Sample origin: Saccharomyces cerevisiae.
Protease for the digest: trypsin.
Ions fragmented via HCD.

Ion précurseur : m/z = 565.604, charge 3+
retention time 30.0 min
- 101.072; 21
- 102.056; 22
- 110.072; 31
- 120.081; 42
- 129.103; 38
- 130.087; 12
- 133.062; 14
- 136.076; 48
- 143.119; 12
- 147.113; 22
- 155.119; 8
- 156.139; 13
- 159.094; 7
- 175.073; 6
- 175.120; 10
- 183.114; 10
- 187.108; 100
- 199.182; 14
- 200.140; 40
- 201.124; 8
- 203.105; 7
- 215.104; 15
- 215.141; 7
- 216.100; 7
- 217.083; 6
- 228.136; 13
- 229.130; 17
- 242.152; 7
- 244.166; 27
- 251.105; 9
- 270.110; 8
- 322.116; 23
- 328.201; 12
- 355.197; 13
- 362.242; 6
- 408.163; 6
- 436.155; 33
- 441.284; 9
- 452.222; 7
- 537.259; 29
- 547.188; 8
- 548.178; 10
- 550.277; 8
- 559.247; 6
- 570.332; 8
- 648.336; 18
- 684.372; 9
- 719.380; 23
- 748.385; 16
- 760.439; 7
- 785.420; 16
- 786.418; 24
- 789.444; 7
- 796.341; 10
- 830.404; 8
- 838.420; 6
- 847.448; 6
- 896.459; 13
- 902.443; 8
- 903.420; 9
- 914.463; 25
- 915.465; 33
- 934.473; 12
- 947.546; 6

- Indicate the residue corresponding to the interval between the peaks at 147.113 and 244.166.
  With a residue mass of 97.053, proline (P) matches the gap of 97.053.

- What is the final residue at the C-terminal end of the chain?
  That is lysine (K).

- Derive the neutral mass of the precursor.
  From (m/z − 1.00728) × 3 we get 1693.790 Da.

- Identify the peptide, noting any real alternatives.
  NLSDETTSQAFQEPK 0.99

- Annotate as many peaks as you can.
  101.072,imm(Q)
102.056,imm(E)
120.081,imm(F)
129.103,y1-H2O
130.087,y1-NH3
147.113,y1
187.108,y3²⁺
200.140,a2
228.136,b2
244.166,y2
355.197,y3-H2O
648.336,y5
719.380,y6
830.404,y7-NH3
934.473,y8

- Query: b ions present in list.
  b2.

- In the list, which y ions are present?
  y1, y2, y3, y5, y6 and y8.

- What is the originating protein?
  RNA-binding protein RMD9, mitochondrial (RMD9, P53140), residues 239 to 253.